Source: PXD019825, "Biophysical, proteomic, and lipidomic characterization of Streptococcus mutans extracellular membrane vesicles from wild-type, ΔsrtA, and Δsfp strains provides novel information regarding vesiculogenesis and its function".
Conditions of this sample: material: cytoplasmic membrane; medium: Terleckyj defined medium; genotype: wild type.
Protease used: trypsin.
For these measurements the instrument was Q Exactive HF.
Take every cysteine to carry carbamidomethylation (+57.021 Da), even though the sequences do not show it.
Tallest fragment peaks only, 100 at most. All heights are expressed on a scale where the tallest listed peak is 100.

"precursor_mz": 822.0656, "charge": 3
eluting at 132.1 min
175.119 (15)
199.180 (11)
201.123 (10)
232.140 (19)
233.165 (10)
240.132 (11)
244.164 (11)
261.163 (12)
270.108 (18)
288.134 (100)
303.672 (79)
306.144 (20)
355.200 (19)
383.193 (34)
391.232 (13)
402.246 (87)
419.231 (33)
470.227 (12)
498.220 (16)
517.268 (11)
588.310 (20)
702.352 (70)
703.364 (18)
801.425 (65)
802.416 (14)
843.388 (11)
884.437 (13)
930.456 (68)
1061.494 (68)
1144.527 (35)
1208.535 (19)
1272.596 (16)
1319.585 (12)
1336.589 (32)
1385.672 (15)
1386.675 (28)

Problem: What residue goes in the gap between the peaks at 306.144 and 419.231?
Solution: The gap equals 113.087 and corresponds to leucine or isoleucine (L/I), which has a residue mass of 113.084.

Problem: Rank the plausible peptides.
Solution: GTFIVDPDGIIQM[Oxidation]MEVNADGIGR - probable, 90% / GTFIVDPDGIIQMM[Oxidation]EVNADGIGR - unlikely, 5%
The site of the modification is ambiguous.

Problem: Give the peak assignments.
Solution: 175.119 is y1, 232.140 is y2, 270.108 is int(PDG), 288.134 is b3-18, 306.144 is b3, 383.193 is int(PDGI), 391.232 is a4, 402.246 is y4, 419.231 is b4, 517.268 is y5, 588.310 is y6, 702.352 is y7, 801.425 is y8, 930.456 is y9, 1061.494 is y10, 1208.535 is y11, 1272.596 is y12-64, 1319.585 is y12-17, 1336.589 is y12, 1385.672 is b13-18, 1386.675 is b13-17